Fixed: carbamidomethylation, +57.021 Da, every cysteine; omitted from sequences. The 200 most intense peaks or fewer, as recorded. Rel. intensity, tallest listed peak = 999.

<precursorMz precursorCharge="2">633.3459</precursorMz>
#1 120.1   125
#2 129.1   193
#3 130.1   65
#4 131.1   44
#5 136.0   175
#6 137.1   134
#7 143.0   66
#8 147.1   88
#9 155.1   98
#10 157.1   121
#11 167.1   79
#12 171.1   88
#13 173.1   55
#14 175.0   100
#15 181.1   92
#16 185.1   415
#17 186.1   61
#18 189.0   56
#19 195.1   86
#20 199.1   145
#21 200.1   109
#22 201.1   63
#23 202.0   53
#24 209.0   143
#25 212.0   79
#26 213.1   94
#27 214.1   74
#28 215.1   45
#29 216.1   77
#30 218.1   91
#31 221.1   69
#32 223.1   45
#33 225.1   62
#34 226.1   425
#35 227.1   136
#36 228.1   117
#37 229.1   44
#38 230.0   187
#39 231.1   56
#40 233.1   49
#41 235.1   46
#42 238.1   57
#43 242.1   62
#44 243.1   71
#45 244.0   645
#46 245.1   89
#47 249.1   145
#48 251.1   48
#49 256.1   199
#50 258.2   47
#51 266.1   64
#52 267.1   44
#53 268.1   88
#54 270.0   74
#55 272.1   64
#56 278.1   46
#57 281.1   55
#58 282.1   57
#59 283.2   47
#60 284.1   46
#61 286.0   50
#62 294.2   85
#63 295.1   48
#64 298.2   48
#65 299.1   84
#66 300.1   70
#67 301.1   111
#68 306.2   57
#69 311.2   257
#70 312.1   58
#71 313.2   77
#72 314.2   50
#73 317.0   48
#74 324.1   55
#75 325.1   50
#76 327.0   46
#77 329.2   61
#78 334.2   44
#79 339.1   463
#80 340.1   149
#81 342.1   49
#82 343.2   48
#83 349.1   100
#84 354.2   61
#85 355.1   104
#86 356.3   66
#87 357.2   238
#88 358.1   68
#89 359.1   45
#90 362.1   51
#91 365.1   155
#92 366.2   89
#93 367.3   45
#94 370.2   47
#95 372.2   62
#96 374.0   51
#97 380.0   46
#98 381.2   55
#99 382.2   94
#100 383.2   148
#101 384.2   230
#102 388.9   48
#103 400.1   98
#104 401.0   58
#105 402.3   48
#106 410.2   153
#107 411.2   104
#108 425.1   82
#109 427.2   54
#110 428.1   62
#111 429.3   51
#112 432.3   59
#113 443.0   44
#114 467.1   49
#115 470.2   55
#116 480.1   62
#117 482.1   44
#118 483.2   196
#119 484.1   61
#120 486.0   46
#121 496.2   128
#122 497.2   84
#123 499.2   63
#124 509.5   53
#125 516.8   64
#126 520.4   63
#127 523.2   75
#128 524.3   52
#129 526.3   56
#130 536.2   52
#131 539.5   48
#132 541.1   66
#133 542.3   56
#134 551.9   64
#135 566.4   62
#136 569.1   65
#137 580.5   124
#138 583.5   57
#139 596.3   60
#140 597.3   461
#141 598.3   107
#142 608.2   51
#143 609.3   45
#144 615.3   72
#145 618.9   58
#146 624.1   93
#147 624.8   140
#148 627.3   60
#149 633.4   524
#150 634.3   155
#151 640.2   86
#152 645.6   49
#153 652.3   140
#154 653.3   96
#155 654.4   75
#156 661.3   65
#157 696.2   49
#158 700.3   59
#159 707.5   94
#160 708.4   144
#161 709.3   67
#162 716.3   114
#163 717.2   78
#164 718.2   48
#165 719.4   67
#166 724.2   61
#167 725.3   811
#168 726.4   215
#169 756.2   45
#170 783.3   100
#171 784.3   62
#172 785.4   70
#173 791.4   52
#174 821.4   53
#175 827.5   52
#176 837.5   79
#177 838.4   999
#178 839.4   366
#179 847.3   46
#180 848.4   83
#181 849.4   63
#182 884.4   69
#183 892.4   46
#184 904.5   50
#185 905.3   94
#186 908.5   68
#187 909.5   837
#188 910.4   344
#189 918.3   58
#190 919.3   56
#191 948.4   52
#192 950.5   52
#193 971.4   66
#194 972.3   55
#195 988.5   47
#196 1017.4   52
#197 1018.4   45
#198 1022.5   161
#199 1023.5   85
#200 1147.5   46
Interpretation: ENLALQNVQAR[Label:13C(6)15N(4)]
How sure: confident, 99%
PTMs: a heavy SILAC label on R11
Molecular formula: C46[13C]6H90N14[15N]4O18
Explained intensity: 40%
From protein: Glutamine-dependent NAD(+) synthetase (NADSYN1, Q6IA69)
Location: 477-487
Protein's organism: Homo sapiens
Peaks accounted for:
* 185.1 = y1
* 256.1 = y2
* 384.2 = y3
* 483.2 = y4
* 597.3 = y5
* 725.3 = y6
* 838.4 = y7
* 909.5 = y8
* 1022.5 = y9
* 244.0 = b2
* 357.2 = b3
* 428.1 = b4
* 783.3 = b7
* 167.1 = y1-H2O
* 238.1 = y2-H2O
* 708.4 = y6-NH3
* 226.1 = b2-H2O
* 339.1 = b3-H2O
* 410.2 = b4-H2O
* 652.3 = b6-NH3
* 216.1 = a2
* 329.2 = a3
* 400.1 = a4
* 358.1 = b3 M+1
* 484.1 = y4 M+1
* 598.3 = y5 M+1
* 709.3 = y6-NH3 M+1
* 726.4 = y6 M+1
* 784.3 = b7 M+1
* 839.4 = y7 M+1
* 910.4 = y8 M+1
* 1023.5 = y9 M+1

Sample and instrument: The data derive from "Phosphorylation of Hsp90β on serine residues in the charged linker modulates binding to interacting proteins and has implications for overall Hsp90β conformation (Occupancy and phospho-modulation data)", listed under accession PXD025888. Sample origin: Homo sapiens. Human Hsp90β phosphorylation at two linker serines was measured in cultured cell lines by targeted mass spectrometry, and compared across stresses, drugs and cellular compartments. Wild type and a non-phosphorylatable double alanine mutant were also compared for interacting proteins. MS/MS acquired on Orbitrap Fusion. Fragment m/z values are accurate only to about 0.5.